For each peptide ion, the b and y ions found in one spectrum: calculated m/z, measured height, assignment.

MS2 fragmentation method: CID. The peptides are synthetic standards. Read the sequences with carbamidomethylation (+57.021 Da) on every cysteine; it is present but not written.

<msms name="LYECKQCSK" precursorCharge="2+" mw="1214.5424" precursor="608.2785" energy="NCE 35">
<mz_values>234.145 277.155 325.668 394.175 405.683 406.197 411.694 470.205 491.710 522.234 535.226 551.736 566.228 650.329 694.323 810.360 822.381 939.402 982.412 1069.444 1102.466</mz_values>
<intensity_values>116 303 20 241 238 209 21 353 117 564 352 987 589 237 163 882 194 999 141 539 70</intensity_values>
<annotation>"y2+" "b2+" "y5++" "y3+" "y6++" "b3+" "b6++" "y7++" "b7++" "y4+" "b8++" "y8++" "b4+" "y5+" "b5+" "y6+" "b6+" "y7+" "b7+" "b8+" "y8+"</annotation>
</msms>

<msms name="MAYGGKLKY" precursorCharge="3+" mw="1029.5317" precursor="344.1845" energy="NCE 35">
<mz_values>182.081 203.085 212.134 276.181 304.647 304.692 310.176 333.203 361.189 366.148 414.734 423.170 423.260 425.236 450.253 480.191 551.355 608.286 608.377 665.398 721.370 828.461</mz_values>
<intensity_values>18 30 2 1 3 3 1 11 1 2 265 7 7 2 999 1 1 2 2 21 1 1</intensity_values>
<annotation>"y1+" "b2+" "y3++" "y4++" "b6++" "y5++" "y2+" "y6++" "b7++" "b3+" "y7++" "b4+" "y3+" "b8++" "y8++" "b5+" "y4+" "b6+" "y5+" "y6+" "b7+" "y7+"</annotation>
</msms>

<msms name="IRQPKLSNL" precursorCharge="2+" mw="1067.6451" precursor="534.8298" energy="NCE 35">
<mz_values>246.145 270.192 312.203 333.177 336.208 368.745 398.251 400.237 412.261 446.261 469.283 478.288 495.304 574.356 623.399 671.409 736.483 799.467 823.515 937.558 955.568</mz_values>
<intensity_values>89 170 21 80 9 82 235 12 125 83 335 999 43 25 314 118 367 44 126 16 13</intensity_values>
<annotation>"y2+" "b2+" "b5++" "y3+" "y6++" "b6++" "b3+" "y7++" "b7++" "y4+" "b8++" "y8++" "b4+" "y5+" "b5+" "y6+" "b6+" "y7+" "b7+" "b8+" "y8+"</annotation>
</msms>

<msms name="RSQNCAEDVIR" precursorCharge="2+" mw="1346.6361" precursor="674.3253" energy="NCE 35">
<mz_values>244.140 288.203 316.174 323.640 351.693 359.158 372.199 387.271 423.680 431.708 481.193 486.242 502.298 530.727 552.759 587.269 596.275 631.341 646.273 702.378 717.310 846.352 862.409 961.379 976.452 1060.448 1104.510 1173.532 1191.542</mz_values>
<intensity_values>11 24 6 2 1 6 12 614 5 1 28 42 221 18 1 9 6 24 42 46 50 224 39 999 35 176 24 228 113</intensity_values>
<annotation>"b2+" "y2+" "y5++" "b5++" "y6++" "b6++" "b3+" "y3+" "b7++" "y7++" "b8++" "b4+" "y4+" "b9++" "y9++" "b10++" "y10++" "y5+" "b5+" "y6+" "b6+" "b7+" "y7+" "b8+" "y8+" "b9+" "y9+" "b10+" "y10+"</annotation>
</msms>

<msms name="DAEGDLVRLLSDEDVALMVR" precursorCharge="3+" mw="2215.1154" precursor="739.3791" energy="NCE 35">
<mz_values>274.187 295.178 316.114 373.135 402.226 405.228 428.712 485.254 488.162 518.312 524.261 541.796 567.777 585.312 589.349 601.246 624.319 642.825 680.861 688.417 700.315 707.346 758.911 764.860 803.444 808.445 814.394 849.913 856.416 864.987 906.455 922.501 932.487 951.012 969.500 971.975 1015.533 1021.509 1047.514 1051.052 1082.584 1134.546 1169.616 1247.630 1284.643 1360.714 1528.713 1615.884 1627.781</mz_values>
<intensity_values>157 11 37 21 27 488 122 159 79 533 51 447 117 223 633 115 104 137 123 249 169 390 226 164 243 162 716 999 139 97 804 150 119 325 359 552 153 458 198 70 261 393 43 13 22 4 11 3 2</intensity_values>
<annotation>"y2+" "y5++" "b3+" "b4+" "y7++" "y3+" "b8++" "b9++" "b5+" "y4+" "y9++" "b10++" "y10++" "b11++" "y5+" "b6+" "y11++" "b12++" "y12++" "y6+" "b7+" "b13++" "y13++" "b14++" "y7+" "y14++" "b15++" "b16++" "b8+" "y15++" "b17++" "y16++" "y8+" "y17++" "b9+" "b18++" "y18++" "b19++" "y9+" "y19++" "b10+" "y10+" "b11+" "y11+" "b12+" "y12+" "b14+" "y14+" "b15+"</annotation>
</msms>

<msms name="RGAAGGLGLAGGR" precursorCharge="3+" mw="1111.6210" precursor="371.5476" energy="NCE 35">
<mz_values>107.569 143.087 145.085 175.119 180.603 207.116 214.130 232.140 235.627 237.145 265.656 285.167 289.162 292.169 320.680 322.198 356.204 360.199 377.222 379.219 412.741 413.226 441.251 450.257 470.247 473.283 478.767 530.305 583.331 640.353 643.389 700.410 753.437 757.432 881.495</mz_values>
<intensity_values>1 12 1 12 17 3 2 23 3 44 107 4 416 80 106 10 17 391 237 2 999 999 62 4 50 42 4 74 70 165 1 1 25 1 1</intensity_values>
<annotation>"b2++" "b3++" "y3++" "y1+" "y4++" "b5++" "b2+" "y2+" "b6++" "y5++" "y6++" "b3+" "y3+" "b7++" "b8++" "y7++" "b4+" "y4+" "b9++" "y9++" "b10++" "b5+" "b11++" "y11++" "b6+" "y5+" "y12++" "y6+" "b7+" "b8+" "y7+" "y8+" "b9+" "y9+" "b11+"</annotation>
</msms>

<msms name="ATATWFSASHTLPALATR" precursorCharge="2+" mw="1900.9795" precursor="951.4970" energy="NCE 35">
<mz_values>276.167 345.177 347.204 460.288 490.288 531.256 531.325 533.804 569.322 581.270 628.378 637.812 678.325 686.338 686.373 741.462 765.357 778.399 779.412 813.917 829.936 836.394 842.509 865.455 923.426 979.568 1060.485 1066.600 1137.637 1161.532 1224.670 1274.616 1371.669 1371.738 1442.706 1555.790 1557.817 1626.828 1658.865 1727.875 1729.902</mz_values>
<intensity_values>13 31 53 48 10 36 36 24 14 13 999 19 34 158 158 284 43 12 165 28 211 50 370 78 213 368 72 439 259 186 488 408 343 343 47 73 89 38 17 17 4</intensity_values>
<annotation>"y2+" "b4+" "y3+" "y4+" "y9++" "b5+" "y5+" "y10++" "y11++" "b11++" "y6+" "b12++" "b6+" "b13++" "y13++" "y7+" "b7+" "b15++" "y14++" "b16++" "y15++" "b8+" "y8+" "y16++" "b9+" "y9+" "b10+" "y10+" "y11+" "b11+" "y12+" "b12+" "b13+" "y13+" "b14+" "b15+" "y14+" "b16+" "y15+" "b17+" "y16+"</annotation>
</msms>

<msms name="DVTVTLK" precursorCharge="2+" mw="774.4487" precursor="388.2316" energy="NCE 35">
<mz_values>147.113 215.103 260.197 281.184 316.150 330.718 361.245 415.219 460.313 516.266 561.361 629.350 660.429</mz_values>
<intensity_values>5 331 7 5 31 7 34 7 61 5 999 4 1</intensity_values>
<annotation>"y1+" "b2+" "y2+" "y5++" "b3+" "y6++" "y3+" "b4+" "y4+" "b5+" "y5+" "b6+" "y6+"</annotation>
</msms>

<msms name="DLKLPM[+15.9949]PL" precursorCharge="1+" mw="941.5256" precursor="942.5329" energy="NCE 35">
<mz_values>357.213 376.190 470.297 473.243 567.350 586.327 714.385 714.422 811.438 827.506</mz_values>
<intensity_values>49 35 326 999 27 208 517 517 87 298</intensity_values>
<annotation>"b3+" "y3+" "b4+" "y4+" "b5+" "y5+" "b6+" "y6+" "b7+" "y7+"</annotation>
</msms>

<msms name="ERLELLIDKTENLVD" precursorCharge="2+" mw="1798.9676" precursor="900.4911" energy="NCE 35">
<mz_values>286.151 346.197 399.235 434.269 460.240 467.230 528.278 580.314 589.283 606.353 641.362 670.875 690.330 701.377 727.896 754.446 757.919 784.438 818.425 833.972 835.970 867.530 933.452 982.557 1046.536 1110.652 1159.620 1211.699 1272.705 1340.742 1401.747 1454.785 1514.831 1567.869 1666.937</mz_values>
<intensity_values>23 7 27 2 12 5 179 5 16 41 228 120 27 120 106 602 21 169 316 379 131 999 198 736 90 288 48 70 62 134 7 24 20 3 1</intensity_values>
<annotation>"b2+" "y3+" "b3+" "b7++" "y4+" "y8++" "b4+" "y10++" "y5+" "b10++" "b5+" "b11++" "y6+" "y12++" "b12++" "b6+" "y13++" "b13++" "y7+" "b14++" "y14++" "b7+" "y8+" "b8+" "y9+" "b9+" "y10+" "b10+" "y11+" "b11+" "y12+" "b12+" "y13+" "b13+" "b14+"</annotation>
</msms>

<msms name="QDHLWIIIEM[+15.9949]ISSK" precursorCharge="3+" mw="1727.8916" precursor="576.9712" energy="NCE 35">
<mz_values>191.079 234.145 244.093 247.622 291.152 321.177 340.661 355.673 381.152 397.203 412.215 434.261 453.745 468.757 494.236 510.287 525.299 581.296 618.339 648.326 674.881 680.315 704.868 710.339 743.410 748.384 791.900 793.399 800.924 823.423 906.483 936.507 1019.567 1049.591 1148.610 1295.645</mz_values>
<intensity_values>4 249 19 9 3 295 34 84 13 133 611 133 899 396 53 790 37 27 17 349 6 125 388 910 55 999 216 509 15 860 572 184 74 25 4 7</intensity_values>
<annotation>"b3++" "y2+" "b2+" "b4++" "y5++" "y3+" "b5++" "y6++" "b3+" "b6++" "y7++" "y4+" "b7++" "y8++" "b4+" "b8++" "y9++" "y5+" "y10++" "b10++" "y11++" "b5+" "b11++" "y6+" "y12++" "b12++" "b13++" "b6+" "y13++" "y7+" "b7+" "y8+" "b8+" "y9+" "b9+" "b10+"</annotation>
</msms>

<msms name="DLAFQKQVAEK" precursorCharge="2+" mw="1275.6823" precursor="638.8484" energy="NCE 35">
<mz_values>229.118 276.155 300.155 347.193 351.711 415.740 416.222 446.261 447.224 465.756 489.274 524.793 574.320 575.282 581.335 702.414 703.377 830.473 831.436 930.504 977.541 1001.541 1048.579 1130.584</mz_values>
<intensity_values>233 170 360 270 16 32 32 210 110 12 632 999 249 162 697 568 176 419 291 213 391 180 220 248</intensity_values>
<annotation>"b2+" "y2+" "b3+" "y3+" "y6++" "y7++" "b7++" "y4+" "b4+" "b8++" "y8++" "y9++" "y5+" "b5+" "y10++" "y6+" "b6+" "y7+" "b7+" "b8+" "y8+" "b9+" "y9+" "b10+"</annotation>
</msms>

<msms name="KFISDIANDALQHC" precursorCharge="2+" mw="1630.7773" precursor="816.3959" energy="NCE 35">
<mz_values>276.171 316.107 388.221 389.255 429.182 444.166 445.243 476.287 521.243 538.275 557.250 578.756 591.314 594.817 622.272 628.287 678.814 704.398 727.375 743.314 752.348 775.435 857.357 889.478 928.394 1004.505 1041.478 1075.542 1156.505 1188.626 1243.537 1316.684 1356.621 1453.743 1503.690</mz_values>
<intensity_values>45 375 4 122 22 87 29 69 8 25 204 5 377 19 16 543 16 473 797 276 133 256 482 96 999 504 677 234 274 399 662 737 401 50 216</intensity_values>
<annotation>"b2+" "y2+" "b7++" "b3+" "y7++" "y3+" "b8++" "b4+" "y9++" "b10++" "y4+" "y10++" "b5+" "b11++" "y11++" "y5+" "y12++" "b6+" "b13++" "y6+" "y13++" "b7+" "y7+" "b8+" "y8+" "b9+" "y9+" "b10+" "y10+" "b11+" "y11+" "b12+" "y12+" "b13+" "y13+"</annotation>
</msms>